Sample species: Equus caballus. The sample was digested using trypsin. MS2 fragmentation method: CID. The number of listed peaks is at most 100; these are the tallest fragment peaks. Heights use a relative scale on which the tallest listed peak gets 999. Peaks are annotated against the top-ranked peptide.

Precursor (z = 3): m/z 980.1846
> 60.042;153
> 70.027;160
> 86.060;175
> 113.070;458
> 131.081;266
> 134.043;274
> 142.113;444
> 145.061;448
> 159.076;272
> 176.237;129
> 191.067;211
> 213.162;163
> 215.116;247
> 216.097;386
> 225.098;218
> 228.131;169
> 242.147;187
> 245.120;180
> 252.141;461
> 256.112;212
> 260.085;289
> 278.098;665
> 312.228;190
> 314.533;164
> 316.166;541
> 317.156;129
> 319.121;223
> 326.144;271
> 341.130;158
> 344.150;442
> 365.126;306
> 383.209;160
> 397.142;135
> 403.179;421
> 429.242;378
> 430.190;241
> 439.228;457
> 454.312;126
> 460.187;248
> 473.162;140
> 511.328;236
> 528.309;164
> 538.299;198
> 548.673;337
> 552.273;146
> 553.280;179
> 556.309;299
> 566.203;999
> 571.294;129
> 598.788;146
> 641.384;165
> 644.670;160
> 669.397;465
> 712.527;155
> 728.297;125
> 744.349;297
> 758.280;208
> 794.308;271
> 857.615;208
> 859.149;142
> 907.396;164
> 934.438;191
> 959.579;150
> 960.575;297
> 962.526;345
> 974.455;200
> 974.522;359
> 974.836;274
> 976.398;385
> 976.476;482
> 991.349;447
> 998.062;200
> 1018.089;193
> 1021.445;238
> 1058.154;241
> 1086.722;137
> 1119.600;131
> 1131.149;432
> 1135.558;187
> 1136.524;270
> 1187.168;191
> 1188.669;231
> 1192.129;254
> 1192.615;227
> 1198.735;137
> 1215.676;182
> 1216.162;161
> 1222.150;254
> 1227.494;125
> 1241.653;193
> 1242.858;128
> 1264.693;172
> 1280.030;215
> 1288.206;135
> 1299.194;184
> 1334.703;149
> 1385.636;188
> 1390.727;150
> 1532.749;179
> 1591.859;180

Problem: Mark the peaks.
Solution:
mz,ion
134.043,y1 +D
191.067,y2 +G
278.098,y3 +S
365.126,y4 +S
566.203,y7 +GGS
794.308,y9 +DI
907.396,y10 +I
1021.445,y11 +N
1192.129,y22^2+
1241.653,y23^2+ +V
1390.727,y27^2+
159.076,b2 +GT
216.097,b3 +G
344.150,b5 +GA
556.309,b7 +LV
669.397,b8 +L
1187.168,b22^2+
1215.676,b23^2+ +G
260.085,y3-H2O
326.144,b5-H2O
439.228,b6-H2O
538.299,b7-H2O
131.081,a2
528.309,a7
974.522,prec-NH3^3+
242.147,int GAL
312.228,int VLV
319.121,int GSSS

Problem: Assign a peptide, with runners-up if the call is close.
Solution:
#1 GTGGALVLVLYDKIKEFLNIDIGGSSSGD, very high

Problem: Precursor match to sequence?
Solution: Calculated m/z 980.1851 implies an error of -0.5 ppm.

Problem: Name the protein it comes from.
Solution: ADP/ATP translocase (SLC25A31, F7DPW3), residues 295 to 323.

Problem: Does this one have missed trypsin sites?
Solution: 2, namely after K13 and K15.

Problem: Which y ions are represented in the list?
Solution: y1, y2, y3, y4, y7, y9, y10, y11, y22, y23 and y27.